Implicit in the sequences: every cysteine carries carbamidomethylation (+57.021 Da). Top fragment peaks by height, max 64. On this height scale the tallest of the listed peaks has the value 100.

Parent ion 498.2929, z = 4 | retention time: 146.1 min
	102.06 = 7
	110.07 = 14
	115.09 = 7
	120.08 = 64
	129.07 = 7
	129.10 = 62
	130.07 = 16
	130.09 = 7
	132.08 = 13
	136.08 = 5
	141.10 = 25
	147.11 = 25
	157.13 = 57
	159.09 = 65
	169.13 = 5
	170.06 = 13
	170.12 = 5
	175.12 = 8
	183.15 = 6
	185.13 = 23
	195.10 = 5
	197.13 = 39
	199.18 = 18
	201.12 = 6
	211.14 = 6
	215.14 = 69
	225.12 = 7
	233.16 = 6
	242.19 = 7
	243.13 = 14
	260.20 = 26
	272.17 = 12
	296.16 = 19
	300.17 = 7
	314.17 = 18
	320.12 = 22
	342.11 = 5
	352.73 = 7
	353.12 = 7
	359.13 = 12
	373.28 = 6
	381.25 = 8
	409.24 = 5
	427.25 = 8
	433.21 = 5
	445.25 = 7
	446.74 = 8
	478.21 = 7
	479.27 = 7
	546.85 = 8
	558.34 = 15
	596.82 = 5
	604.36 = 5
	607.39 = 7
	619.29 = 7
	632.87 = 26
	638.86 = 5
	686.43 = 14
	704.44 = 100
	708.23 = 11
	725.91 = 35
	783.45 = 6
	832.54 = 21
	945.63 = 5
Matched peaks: 102.06 = a1 | 110.07 = immonium H | 120.08 = immonium F | 129.10 = y1-H2O | 130.09 = y1-NH3 | 147.11 = y1 | 157.13 = internal IA-CO | 159.09 = immonium W | 185.13 = internal IA | 215.14 = a2 | 225.12 = b2-H2O | 242.19 = y2-H2O | 243.13 = b2 | 260.20 = y2 | 272.17 = internal IW-CO | 296.16 = b3-H2O | 300.17 = internal IW | 314.17 = b3 | 320.12 = internal GDF | 352.73 = y6++ | 359.13 = internal WGD | 373.28 = y3 | 409.24 = b4-H2O | 427.25 = b4 | 433.21 = internal GDFI | 445.25 = internal PPHL | 546.85 = y9++ | 558.34 = internal PPHLI | 604.36 = y10++ | 607.39 = y5 | 632.87 = y11++ | 704.44 = y6 | 725.91 = y12++ | 832.54 = y7 | 945.63 = y8
Match: EIAIIWGDFIKPPHLIK
Estimated confidence: firm, 99%
Modifications: none; Molecular formula: C98H152N22O22; Theoretical neutral mass: 1989.1452 Da; Error: -1.3 ppm; Matched intensity: 74%; Backbone bonds with an ion: 14 of 16; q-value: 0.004; Precursor neutral mass: 1989.142 Da; Peptide ends: one end was not made by the enzyme

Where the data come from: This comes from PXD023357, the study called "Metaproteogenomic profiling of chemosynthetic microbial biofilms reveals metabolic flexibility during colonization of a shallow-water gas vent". Conditions of this sample: organism: microbial mat metagenome (Epsilon- and Gammaproteobacteria); material: filamentous microbial biofilm; setting: shallow-water marine gas vent, about 3 m depth; extract: total protein, Laemmli buffer and urea, in-gel trypsin digest; method: label-free nanoLC-MS/MS, C18, Q Exactive HF, data-dependent acquisition. Enzyme: trypsin.